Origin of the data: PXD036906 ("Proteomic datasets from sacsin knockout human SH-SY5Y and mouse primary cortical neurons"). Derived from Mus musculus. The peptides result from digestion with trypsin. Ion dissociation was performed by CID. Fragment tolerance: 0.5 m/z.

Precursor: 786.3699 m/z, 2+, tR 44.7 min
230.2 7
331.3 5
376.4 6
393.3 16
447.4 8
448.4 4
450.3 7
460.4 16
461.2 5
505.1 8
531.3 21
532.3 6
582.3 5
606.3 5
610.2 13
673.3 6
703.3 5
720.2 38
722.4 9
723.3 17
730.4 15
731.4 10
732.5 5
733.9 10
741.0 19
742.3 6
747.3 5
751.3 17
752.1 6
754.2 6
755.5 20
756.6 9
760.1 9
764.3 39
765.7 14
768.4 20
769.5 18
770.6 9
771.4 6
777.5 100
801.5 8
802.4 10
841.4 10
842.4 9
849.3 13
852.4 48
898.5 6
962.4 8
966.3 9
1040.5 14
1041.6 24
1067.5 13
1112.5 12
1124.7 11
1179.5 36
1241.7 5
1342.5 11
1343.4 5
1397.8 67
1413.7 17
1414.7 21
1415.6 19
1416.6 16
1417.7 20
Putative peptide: [+229.1629]-YGC[+57.0215]IENTGTGDR, 99%
Elemental formula: C61[13C]4H103N18[15N]O24S | Precursor mass error: +0.2 ppm | Share of listed intensity explained: 43% | Backbone bonds with an ion: 9 of 11 | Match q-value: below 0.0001 | Protein: Extracellular matrix organizing protein FRAS1 (Fras1, Q80T14) | Residues: 1882-1893 | Residues whose order the peaks leave open: T9-D11
Peak labels: 777.5 p-H2O^2 | 1397.8 b11 | 852.4 b5 | 720.2 y7 | 1179.5 y11 | 723.3 b4 | 393.3 b1 | 849.3 y8 | 1067.5 b7 | 610.2 b3 | 1124.7 b8 | 966.3 b6 | 962.4 y9 | 505.1 y5 | 450.3 b2 | 606.3 y6 | 703.3 y7-NH3 | 582.3 a3